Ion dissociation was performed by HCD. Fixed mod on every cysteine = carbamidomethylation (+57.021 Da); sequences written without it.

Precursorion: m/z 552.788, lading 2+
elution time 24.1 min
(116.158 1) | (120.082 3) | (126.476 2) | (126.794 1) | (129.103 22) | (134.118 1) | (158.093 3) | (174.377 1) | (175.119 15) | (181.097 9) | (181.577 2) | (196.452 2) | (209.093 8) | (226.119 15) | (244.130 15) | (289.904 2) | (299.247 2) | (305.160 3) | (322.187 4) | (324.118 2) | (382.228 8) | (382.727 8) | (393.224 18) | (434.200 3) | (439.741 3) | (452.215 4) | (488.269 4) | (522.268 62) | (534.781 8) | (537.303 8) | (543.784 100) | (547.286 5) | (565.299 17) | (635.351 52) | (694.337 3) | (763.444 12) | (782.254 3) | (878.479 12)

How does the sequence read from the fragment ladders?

Precursor m/z 552.788 at 2+ works out to 1103.561 Da neutral mass.

y ions: C-terminus first, starting mass water plus a proton (19.018):
y1 175.119: +156.101 = R
y2 322.187: +147.068 = F
y3 393.224: +71.037 = A
y4 522.268: +129.044 = E
y5 635.351: +113.083 = L/I
y6 763.444: +128.093 = K
y7 878.479: +115.035 = D
Delta (MH+ - last y): 226.09 = a gap, perhaps E + P

These steps get as far as (226.09 Da)DKLEAFR, leaving the gaps open. L = Leu or Ile.

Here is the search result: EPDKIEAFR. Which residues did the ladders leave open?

The gap of 226.09 is EP, calculated 226.095.
Whole peptide: calculated 1103.561 Da, measured 1103.561.

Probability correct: 99%
Marked peaks:
p-H2O++	543.78
y4	522.27
y5	635.35
y3	393.22
b5-H2O	565.30
y1	175.12
int(DK)	244.13
y7	878.48
y6	763.44
b2-H2O	209.09
y6++	382.23
y2	322.19
y8++	488.27
b4-H2O	452.22
y1-NH3	158.09
y7++	439.74
y2-NH3	305.16
b6-H2O	694.34
F immonium	120.08
b3-H2O	324.12